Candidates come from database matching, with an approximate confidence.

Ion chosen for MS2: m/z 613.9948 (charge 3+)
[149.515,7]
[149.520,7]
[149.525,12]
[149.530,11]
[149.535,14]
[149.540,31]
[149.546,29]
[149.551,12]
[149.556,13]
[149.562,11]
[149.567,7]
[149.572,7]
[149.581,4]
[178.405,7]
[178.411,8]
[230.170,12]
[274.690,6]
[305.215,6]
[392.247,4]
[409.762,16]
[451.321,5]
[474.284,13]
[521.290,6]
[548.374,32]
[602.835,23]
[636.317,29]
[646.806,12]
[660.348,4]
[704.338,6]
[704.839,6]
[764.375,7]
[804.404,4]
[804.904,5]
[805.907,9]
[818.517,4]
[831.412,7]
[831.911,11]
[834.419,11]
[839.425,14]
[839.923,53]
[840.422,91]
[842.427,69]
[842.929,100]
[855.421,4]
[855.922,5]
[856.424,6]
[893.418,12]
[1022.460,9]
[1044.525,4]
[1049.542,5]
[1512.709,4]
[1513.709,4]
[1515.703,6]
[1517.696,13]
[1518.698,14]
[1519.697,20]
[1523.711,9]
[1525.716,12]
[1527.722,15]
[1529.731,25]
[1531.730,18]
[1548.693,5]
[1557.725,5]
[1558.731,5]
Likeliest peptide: (+304.21)-SEDQEEGGRPK(+304.21) (prob. 99%)
Mods: a TMTpro tag on the N-terminus and a TMTpro tag on K11 | Chemical formula: C64[13C]14H128N18[15N]4O28 | Monoisotopic mass: 1838.9620 Da | Precursor error: +0.3 ppm | Share of listed intensity explained: 20% | Bonds covered: 8 of 10 | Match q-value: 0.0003 | From protein: E3 ubiquitin-protein ligase ZNF598 (ZNF598, Q86UK7) | Protein positions: 364-374 | Taxon: Homo sapiens | Neutral mass: 1838.963 Da
Explained peaks:
[149.515,7] [unassigned]
[149.520,7] [unassigned]
[149.525,12] [unassigned]
[149.530,11] [unassigned]
[149.535,14] [unassigned]
[149.540,31] [unassigned]
[149.546,29] [unassigned]
[149.551,12] [unassigned]
[149.556,13] [unassigned]
[149.562,11] [unassigned]
[149.567,7] [unassigned]
[149.572,7] [unassigned]
[149.581,4] [unassigned]
[178.405,7] [unassigned]
[178.411,8] [unassigned]
[230.170,12] [unassigned]
[274.690,6] [y2^2]
[305.215,6] [intact tag]
[392.247,4] [b1]
[409.762,16] [y5^2]
[451.321,5] [y1]
[474.284,13] [y6^2]
[521.290,6] [b2]
[548.374,32] [y2]
[602.835,23] [y8^2]
[636.317,29] [b3]
[646.806,12] [b9^2]
[660.348,4] [y9^2]
[704.338,6] [unassigned]
[704.839,6] [unassigned]
[764.375,7] [b4]
[804.404,4] [unassigned]
[804.904,5] [unassigned]
[805.907,9] [unassigned]
[818.517,4] [y5]
[831.412,7] [unassigned]
[831.911,11] [unassigned]
[834.419,11] [unassigned]
[839.425,14] [unassigned]
[839.923,53] [unassigned]
[840.422,91] [unassigned]
[842.427,69] [unassigned]
[842.929,100] [unassigned]
[855.421,4] [unassigned]
[855.922,5] [unassigned]
[856.424,6] [unassigned]
[893.418,12] [b5]
[1022.460,9] [b6]
[1044.525,4] [unassigned]
[1049.542,5] [unassigned]
[1512.709,4] [unassigned]
[1513.709,4] [unassigned]
[1515.703,6] [unassigned]
[1517.696,13] [unassigned]
[1518.698,14] [unassigned]
[1519.697,20] [unassigned]
[1523.711,9] [unassigned]
[1525.716,12] [unassigned]
[1527.722,15] [unassigned]
[1529.731,25] [unassigned]
[1531.730,18] [unassigned]
[1548.693,5] [unassigned]
[1557.725,5] [unassigned]
[1558.731,5] [unassigned]

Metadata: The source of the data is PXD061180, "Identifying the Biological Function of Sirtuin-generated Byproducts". Origin (species): Homo sapiens. The sample: strain: HCT116; material: cell lysate; extract: soluble fraction after 48-58 °C heat gradient; multiplexed treatments: water control, O-acetyl-ADP-ribose, ADP-ribose, nicotinamide, NAD, AMP (1 mM each). Proteins were digested with trypsin. Instrument and fragmentation method: Orbitrap Fusion Lumos, HCD.